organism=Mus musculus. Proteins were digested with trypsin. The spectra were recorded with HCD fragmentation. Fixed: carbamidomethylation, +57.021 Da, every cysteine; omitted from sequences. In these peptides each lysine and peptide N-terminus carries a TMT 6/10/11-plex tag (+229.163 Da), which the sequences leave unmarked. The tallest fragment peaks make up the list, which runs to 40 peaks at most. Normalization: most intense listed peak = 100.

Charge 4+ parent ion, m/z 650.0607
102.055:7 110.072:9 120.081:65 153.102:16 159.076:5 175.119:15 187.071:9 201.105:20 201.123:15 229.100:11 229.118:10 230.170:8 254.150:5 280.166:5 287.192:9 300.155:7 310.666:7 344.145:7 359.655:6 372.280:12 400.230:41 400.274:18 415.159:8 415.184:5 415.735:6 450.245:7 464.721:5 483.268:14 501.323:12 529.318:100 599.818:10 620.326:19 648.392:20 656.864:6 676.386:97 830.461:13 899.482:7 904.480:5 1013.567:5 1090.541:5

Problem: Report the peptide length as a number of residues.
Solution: It has 20 residues.

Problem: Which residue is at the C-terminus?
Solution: Arginine, symbol R.

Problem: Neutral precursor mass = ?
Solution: Neutral mass: 2596.214 Da; formula: (m/z − 1.00728) × 4.

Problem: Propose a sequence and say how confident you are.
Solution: GIEFPMADLDALS[Phospho]PIHT[Phospho]PQR (very strong)

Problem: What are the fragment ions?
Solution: [(102.055, "E immonium"), (110.072, "H immonium"), (120.081, "F immonium"), (159.076, "int. AD-CO"), (175.119, "y1"), (187.071, "int. AD"), (201.105, "int. PM-CO"), (201.123, "int. DL-CO"), (229.100, "int. PM"), (229.118, "int. DL"), (230.170, "whole tag"), (287.192, "b1"), (300.155, "int. ADL"), (310.666, "y5-H3PO4++"), (344.145, "int. DLD"), (359.655, "y5++"), (372.280, "a2"), (400.230, "y3"), (400.274, "b2"), (415.184, "int. ADLD"), (415.735, "y7-H3PO4++"), (464.721, "y7++"), (483.268, "y4-H3PO4"), (501.323, "a3"), (529.318, "b3"), (620.326, "y5-H3PO4"), (648.392, "a4"), (676.386, "b4"), (830.461, "y7-H3PO4"), (904.480, "b6"), (1090.541, "b8")]

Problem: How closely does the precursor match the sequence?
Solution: With a calculated m/z of 650.0573, the error comes to +5.2 ppm.

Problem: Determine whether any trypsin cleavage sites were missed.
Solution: No, none.

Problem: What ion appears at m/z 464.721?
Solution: The annotation at m/z 464.721 is y7++, which stands for the last 7 residues (PIHTPQR), charge 2+.